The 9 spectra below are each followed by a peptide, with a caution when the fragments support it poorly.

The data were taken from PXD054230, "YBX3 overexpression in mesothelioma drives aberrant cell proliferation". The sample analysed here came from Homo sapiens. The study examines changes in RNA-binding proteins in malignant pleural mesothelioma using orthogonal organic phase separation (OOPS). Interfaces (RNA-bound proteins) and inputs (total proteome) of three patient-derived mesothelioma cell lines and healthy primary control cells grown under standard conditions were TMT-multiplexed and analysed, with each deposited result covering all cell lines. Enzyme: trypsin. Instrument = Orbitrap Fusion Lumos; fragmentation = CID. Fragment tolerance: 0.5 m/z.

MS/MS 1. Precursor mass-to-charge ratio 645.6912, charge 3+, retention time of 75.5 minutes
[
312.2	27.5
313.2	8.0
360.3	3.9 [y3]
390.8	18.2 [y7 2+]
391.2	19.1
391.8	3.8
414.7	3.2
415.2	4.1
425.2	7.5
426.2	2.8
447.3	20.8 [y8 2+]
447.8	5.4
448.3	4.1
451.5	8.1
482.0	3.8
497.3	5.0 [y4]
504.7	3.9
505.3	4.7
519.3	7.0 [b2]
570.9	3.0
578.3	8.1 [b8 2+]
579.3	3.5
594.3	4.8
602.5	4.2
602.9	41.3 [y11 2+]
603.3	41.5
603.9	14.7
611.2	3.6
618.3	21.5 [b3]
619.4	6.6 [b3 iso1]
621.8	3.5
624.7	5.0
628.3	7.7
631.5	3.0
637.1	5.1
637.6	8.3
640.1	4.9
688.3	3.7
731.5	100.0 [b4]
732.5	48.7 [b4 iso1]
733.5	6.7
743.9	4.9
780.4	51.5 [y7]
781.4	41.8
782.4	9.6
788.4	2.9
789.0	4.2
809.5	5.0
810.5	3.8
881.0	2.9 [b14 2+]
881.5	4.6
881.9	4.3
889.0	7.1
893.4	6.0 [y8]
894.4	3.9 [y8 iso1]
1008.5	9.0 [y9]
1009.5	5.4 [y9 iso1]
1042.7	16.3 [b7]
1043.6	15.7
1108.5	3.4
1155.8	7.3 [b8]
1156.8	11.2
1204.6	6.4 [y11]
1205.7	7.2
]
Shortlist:
* (+304.21)-VDVIPVN(+0.98)LPGEHGQR (very high, 99%)

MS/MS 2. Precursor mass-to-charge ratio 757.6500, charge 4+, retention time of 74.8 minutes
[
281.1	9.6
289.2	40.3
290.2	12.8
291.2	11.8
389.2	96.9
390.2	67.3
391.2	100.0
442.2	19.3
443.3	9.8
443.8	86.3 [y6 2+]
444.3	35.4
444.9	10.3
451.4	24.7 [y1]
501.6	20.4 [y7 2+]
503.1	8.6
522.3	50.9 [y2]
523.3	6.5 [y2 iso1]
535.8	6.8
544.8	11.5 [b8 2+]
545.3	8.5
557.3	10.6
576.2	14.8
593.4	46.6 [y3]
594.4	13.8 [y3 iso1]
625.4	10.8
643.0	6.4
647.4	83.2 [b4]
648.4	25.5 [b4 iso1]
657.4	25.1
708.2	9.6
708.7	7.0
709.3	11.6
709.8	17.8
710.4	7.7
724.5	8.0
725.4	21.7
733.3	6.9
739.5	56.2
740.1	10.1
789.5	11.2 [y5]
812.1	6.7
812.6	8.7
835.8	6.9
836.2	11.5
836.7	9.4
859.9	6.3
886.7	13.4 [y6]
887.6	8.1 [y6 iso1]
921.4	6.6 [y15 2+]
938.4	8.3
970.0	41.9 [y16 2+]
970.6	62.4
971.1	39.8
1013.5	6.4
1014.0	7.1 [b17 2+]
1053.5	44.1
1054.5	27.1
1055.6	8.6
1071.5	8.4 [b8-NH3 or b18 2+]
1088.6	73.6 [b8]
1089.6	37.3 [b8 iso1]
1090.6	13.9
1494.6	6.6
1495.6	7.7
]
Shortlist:
* (+304.21)-AEAAPESQPPASEDLEVDPPVAAK(+304.21) isolated at M+1 (high, 90%)

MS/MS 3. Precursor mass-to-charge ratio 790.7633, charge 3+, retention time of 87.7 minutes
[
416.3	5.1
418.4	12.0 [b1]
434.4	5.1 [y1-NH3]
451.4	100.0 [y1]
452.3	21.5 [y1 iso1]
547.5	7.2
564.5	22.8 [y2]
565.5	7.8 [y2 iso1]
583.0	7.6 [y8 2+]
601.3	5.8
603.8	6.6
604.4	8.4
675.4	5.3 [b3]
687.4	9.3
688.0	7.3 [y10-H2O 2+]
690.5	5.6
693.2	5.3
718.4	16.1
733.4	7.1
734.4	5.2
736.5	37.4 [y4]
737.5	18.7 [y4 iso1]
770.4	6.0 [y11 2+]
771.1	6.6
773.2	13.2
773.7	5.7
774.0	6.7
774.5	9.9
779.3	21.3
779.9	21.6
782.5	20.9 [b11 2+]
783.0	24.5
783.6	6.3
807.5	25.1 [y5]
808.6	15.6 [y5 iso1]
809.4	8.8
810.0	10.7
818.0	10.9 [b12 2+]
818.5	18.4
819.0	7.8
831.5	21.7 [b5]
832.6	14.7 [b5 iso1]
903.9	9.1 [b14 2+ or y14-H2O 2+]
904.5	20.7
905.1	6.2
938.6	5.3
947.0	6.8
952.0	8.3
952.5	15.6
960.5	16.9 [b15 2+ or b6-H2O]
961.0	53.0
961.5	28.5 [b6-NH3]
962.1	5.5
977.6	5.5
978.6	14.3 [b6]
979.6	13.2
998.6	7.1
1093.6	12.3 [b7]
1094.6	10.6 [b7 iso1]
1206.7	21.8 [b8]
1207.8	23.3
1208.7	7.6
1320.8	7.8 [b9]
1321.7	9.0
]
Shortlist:
* (+304.21)-IQEGVFDINNEAN(+0.98)GIK(+304.21) (very high, 98%)

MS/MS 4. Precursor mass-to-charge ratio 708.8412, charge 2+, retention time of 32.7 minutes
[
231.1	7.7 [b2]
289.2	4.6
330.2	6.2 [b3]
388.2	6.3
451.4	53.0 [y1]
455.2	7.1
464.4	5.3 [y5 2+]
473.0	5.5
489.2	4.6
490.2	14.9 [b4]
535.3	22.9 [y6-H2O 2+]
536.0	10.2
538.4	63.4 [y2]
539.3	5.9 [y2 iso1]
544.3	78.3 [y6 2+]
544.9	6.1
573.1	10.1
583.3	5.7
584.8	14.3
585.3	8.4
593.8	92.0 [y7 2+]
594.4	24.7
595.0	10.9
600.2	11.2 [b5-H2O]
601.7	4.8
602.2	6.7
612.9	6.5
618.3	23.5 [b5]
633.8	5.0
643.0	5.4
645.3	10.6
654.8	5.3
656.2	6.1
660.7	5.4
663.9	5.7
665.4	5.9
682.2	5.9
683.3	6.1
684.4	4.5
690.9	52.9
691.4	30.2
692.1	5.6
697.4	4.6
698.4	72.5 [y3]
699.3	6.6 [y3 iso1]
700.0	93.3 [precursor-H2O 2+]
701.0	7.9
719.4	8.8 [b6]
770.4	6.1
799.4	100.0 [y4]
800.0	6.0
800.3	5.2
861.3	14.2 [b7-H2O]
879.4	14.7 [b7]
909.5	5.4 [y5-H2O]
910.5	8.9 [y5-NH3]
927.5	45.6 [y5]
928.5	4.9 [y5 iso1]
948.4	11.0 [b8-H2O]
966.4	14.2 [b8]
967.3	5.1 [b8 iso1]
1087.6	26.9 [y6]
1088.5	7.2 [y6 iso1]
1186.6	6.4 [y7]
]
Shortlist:
* TEVC(+57.02)QTC(+57.02)SK(+304.21) (very high, 99%)

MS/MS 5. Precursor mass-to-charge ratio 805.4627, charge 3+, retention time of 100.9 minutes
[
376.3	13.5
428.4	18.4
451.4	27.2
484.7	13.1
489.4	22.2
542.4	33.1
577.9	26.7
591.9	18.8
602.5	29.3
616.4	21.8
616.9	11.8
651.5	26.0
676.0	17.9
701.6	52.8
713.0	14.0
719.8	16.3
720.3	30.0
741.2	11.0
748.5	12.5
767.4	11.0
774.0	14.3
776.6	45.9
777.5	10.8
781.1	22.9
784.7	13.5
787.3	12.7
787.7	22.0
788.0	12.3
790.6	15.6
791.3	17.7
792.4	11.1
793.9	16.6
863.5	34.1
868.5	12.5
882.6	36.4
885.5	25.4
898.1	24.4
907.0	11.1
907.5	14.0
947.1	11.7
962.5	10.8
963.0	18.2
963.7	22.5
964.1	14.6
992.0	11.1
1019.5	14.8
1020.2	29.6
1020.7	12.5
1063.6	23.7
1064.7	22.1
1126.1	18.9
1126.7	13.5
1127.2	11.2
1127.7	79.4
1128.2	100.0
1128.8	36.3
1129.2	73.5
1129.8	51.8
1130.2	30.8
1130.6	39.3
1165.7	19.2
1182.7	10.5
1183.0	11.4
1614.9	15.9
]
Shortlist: no peptide assigned

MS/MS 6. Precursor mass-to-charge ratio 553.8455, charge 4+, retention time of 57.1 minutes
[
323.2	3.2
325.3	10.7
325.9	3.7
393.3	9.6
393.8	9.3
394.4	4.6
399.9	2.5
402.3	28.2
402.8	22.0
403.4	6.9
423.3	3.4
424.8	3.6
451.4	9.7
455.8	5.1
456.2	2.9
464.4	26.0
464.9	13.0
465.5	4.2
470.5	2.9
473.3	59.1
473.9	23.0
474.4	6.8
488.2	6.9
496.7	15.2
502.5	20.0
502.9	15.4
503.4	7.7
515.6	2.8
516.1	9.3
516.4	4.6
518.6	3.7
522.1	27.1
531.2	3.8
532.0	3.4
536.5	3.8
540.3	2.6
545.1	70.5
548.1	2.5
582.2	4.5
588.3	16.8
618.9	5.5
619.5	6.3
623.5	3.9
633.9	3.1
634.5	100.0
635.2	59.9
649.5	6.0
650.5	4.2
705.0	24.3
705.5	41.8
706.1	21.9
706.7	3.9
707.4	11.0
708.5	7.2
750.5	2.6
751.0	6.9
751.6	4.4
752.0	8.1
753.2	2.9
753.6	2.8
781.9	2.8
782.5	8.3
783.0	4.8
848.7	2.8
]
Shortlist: unknown

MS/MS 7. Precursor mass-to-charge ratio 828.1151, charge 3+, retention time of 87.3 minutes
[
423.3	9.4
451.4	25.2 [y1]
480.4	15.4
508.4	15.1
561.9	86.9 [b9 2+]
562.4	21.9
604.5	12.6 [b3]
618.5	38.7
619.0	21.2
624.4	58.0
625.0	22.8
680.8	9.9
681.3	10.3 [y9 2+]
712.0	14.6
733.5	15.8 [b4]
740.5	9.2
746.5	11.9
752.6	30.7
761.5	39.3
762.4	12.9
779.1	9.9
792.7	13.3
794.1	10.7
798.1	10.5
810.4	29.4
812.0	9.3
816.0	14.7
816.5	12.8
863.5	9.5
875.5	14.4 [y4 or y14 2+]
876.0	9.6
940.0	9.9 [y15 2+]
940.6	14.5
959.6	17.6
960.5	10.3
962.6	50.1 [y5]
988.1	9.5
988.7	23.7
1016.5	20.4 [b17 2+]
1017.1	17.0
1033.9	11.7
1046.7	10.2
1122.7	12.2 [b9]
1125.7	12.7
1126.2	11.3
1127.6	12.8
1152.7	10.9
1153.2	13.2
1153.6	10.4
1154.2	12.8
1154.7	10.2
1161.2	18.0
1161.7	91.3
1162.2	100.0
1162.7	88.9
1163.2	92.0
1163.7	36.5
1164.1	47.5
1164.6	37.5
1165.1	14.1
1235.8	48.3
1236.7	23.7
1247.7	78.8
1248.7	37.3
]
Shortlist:
* (+304.21)-SLVEASSSGVSVLSLC(+57.02)EK(+304.21) + a sodium ion in place of a proton (+21.982 Da) (site open) (low, 40%)

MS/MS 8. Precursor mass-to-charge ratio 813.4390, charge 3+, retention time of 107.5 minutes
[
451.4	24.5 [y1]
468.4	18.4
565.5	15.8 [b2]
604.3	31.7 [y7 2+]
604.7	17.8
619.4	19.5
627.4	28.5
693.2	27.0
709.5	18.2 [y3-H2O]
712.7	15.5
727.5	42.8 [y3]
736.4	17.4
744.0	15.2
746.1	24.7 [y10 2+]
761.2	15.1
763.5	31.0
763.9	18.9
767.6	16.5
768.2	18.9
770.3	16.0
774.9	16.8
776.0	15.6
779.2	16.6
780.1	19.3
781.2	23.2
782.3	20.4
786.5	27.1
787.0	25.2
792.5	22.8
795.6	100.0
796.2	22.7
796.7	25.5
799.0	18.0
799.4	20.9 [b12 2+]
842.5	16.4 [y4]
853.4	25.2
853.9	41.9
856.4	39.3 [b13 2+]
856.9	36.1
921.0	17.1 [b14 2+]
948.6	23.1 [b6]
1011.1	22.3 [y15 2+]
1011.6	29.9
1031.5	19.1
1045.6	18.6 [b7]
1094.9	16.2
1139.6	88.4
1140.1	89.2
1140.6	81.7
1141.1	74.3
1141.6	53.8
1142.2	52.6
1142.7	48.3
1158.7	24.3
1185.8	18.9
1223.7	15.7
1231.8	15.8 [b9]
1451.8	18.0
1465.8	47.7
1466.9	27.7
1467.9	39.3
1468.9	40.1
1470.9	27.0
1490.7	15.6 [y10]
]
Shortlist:
* (+304.21)-LFVGNLPADITEDEFK(+304.21) with a sodium ion in place of a proton (+21.982 Da); the site is not settled (low, 40%)

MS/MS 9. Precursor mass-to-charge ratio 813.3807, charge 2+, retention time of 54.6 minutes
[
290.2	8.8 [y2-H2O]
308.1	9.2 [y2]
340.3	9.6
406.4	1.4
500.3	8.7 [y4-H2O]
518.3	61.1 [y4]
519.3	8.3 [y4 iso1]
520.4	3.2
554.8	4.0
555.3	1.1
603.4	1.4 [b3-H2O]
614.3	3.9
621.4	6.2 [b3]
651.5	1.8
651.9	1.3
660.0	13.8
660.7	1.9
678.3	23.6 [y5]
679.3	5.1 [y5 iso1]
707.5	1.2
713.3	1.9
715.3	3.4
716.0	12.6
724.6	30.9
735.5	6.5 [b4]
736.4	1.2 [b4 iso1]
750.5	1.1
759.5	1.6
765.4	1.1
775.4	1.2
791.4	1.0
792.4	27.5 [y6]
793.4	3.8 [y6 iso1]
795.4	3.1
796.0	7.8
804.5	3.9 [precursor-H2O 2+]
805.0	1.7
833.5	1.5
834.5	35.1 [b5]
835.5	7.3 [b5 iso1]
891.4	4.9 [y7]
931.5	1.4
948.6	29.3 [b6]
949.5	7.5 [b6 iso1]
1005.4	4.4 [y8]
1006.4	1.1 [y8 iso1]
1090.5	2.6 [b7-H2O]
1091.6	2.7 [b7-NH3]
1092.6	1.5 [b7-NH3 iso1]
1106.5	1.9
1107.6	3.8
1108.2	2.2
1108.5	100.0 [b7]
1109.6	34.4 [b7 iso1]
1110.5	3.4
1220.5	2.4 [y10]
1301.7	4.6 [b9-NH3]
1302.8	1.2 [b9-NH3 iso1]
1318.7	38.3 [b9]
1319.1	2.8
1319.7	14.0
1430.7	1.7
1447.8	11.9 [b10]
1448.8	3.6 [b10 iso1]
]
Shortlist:
* (+304.21)-TNTNVNC(+57.02)PIEC(+57.02) (very high, 99%)